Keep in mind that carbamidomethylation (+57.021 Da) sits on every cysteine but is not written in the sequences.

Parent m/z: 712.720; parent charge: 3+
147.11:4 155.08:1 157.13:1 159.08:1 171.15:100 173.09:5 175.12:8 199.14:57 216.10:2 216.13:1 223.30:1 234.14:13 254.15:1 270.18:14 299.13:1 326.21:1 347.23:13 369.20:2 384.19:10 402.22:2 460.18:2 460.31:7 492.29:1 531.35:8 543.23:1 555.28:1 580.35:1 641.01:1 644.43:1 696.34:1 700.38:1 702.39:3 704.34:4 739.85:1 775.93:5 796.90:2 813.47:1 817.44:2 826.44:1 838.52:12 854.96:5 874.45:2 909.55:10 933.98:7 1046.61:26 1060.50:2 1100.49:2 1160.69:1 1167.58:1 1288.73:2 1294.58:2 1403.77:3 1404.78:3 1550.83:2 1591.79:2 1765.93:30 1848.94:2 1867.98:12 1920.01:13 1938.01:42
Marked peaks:
- y(1) +K, 147.11
- y(2) +S, 234.14
- y(3) +L, 347.23
- y(4) +L, 460.31
- y(5) +A, 531.35
- y(6) +I, 644.43
- y(8) +GH, 838.52
- y(9) +A, 909.55
- y(10) +H, 1046.61
- y(11)²⁺ +I, 580.35
- y(12) +E, 1288.73
- y(13) +D, 1403.77
- y(13)²⁺, 702.39
- y(14) +F, 1550.83
- y(14)²⁺, 775.93
- y(15)²⁺ +T, 826.44
- y(16)²⁺ +G, 854.96
- y(17) +G, 1765.93
- y(18)²⁺ +T, 933.98
- y(19) +A, 1938.01
- b(2) +VV, 199.14
- b(3) +A, 270.18
- y(2)-H2O, 216.13
- y(15)-H2O²⁺, 817.44
- y(17)-H2O²⁺, 874.45
- y(18)-H2O, 1848.94
- y(19)-H2O, 1920.01
- a(2), 171.15
- internal AT-H2O, 155.08
- internal TG, 159.08
- internal AT, 173.09
- internal TGG, 216.10
- y(13) isotope, 1404.78
Best hit: VVATGGTFDEIHAGHIALLSK
Confidence: 0.99
Modifications: none | Formula: C96H154N26O29 | Backbone bonds with an ion: 18 of 20 | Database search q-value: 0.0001 | From protein: Phosphopantetheine adenylyltransferase (coaD, A0A060HFR0) | Residues: 6-26 | Species: Nitrososphaera viennensis | Precursor neutral mass: 2135.138 Da

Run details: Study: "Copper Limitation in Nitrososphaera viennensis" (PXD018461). Species sampled: Nitrososphaera viennensis EN76. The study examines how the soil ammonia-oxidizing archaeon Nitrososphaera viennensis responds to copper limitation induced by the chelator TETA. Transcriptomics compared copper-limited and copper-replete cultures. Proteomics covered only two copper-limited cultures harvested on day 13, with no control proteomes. Recorded for this sample: strain: EN76; material: cells; treatment: copper limitation (TETA chelator); time: 13 days; extract: TRIzol protein extract. Enzymatic digestion was performed using trypsin. Tandem mass spectra were obtained on Q Exactive Plus. Multiply charged fragments may be listed at their singly charged m/z, since the data were charge-deconvoluted.